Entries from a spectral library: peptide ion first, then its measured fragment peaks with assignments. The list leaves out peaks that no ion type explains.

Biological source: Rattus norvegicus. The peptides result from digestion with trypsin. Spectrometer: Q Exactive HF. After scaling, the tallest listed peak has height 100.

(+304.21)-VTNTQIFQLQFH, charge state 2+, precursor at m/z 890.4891
110.071 37 imm. H
120.081 21 imm. F
156.077 86 y1
242.150 7 int(QI)
276.134 15 int(FQ)
285.135 11 y2-H2O
303.145 34 y2
305.215 6 intact tag
370.208 4 int(QLQ)
376.288 7 a1
389.219 9 int(QIF)
404.283 24 b1
413.193 7 y3-H2O
414.177 13 y3-NH3
431.204 7 y3
505.331 9 b2
517.277 3 int(QIFQ)
544.289 9 y4
619.374 16 b3
655.320 5 y5-NH3
672.347 3 y5
692.426 5 a4
702.411 13 b4-H2O
720.422 20 b4
819.416 9 y6
820.483 8 a5
830.470 7 b5-H2O
831.454 6 b5-NH3
848.480 100 b5
932.497 3 y7
933.569 8 a6
944.538 4 b6-NH3
961.564 83 b6
1080.642 5 a7
1108.633 40 b7
1208.697 5 a8
1219.669 4 b8-NH3
1236.692 27 b8
1349.777 17 b9
1376.697 3 y11
1477.836 6 b10
1779.975 14 precursor
Probability: 99%

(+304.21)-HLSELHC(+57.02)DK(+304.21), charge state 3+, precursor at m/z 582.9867
110.071 100 imm. H
305.214 10 intact tag
413.123 4 int(HC(+57.02)D)
451.320 26 y1
566.347 26 y2
726.378 71 y3
743.437 19 a4
771.432 36 b4
856.520 37 a5
863.437 52 y4
884.515 28 b5
976.517 8 y5
993.579 30 a6
1021.574 17 b6
1153.610 4 a7
1181.605 5 b7
1296.632 16 b8
1746.945 33 precursor
Probability: 98%

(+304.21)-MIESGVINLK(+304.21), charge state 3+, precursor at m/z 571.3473
200.139 8 int(IN-CO)
228.134 9 int(IN)
305.214 9 intact tag
408.260 3 a1
436.255 24 b1
451.320 69 y1
521.345 2 a2
549.339 24 b2
564.404 27 y2
650.386 2 a3
661.420 16 y3-NH3
678.382 21 b3
678.447 36 y3
747.403 9 b4-H2O
765.413 12 b4
774.504 7 y4-NH3
791.531 9 y4
794.440 4 a5
804.424 19 b5-H2O
822.435 100 b5
893.508 17 a6
903.493 2 b6-H2O
921.503 53 b6
1034.588 5 b7
1148.629 2 b8
Probability: 99%